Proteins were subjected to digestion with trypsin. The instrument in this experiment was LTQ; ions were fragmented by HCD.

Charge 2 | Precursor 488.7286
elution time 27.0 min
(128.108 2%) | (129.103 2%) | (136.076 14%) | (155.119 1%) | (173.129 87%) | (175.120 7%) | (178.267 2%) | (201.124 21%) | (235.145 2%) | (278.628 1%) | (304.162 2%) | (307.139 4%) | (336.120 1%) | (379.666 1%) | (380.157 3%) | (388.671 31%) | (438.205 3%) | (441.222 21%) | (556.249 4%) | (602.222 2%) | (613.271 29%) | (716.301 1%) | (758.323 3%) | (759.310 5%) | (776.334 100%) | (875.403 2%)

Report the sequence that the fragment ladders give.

Converting the precursor at m/z 488.7286 (2+) to neutral mass gives 975.443 Da.

y series (read from the C-terminus; start 19.018, water plus a proton):
y1 175.120: +156.102 = R
y2 304.162: +129.042 = E
y3 441.222: +137.060 = H
y4 556.249: +115.027 = D
y5 613.271: +57.022 = G
y6 776.334: +163.063 = Y
y7 875.403: +99.069 = V
The whole peptide (MH+) lies 101.05 above the last y ion, matching T

The matching sequence is TVYGDHER, which has a calculated mass of 975.441 Da.

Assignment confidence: 99%
Fragment annotation:
* 776.334 = y6
* 173.129 = a2
* 388.671 = y6 2+
* 613.271 = y5
* 441.222 = y3
* 201.124 = b2
* 136.076 = imm. Y
* 175.120 = y1
* 759.310 = y6-NH3
* 307.139 = y5 2+
* 556.249 = y4
* 758.323 = y6-H2O
* 438.205 = y7 2+
* 380.157 = y6-NH3 2+
* 304.162 = y2
* 875.403 = y7
* 379.666 = y6-H2O 2+
* 278.628 = y4 2+
* 336.120 = YGD internal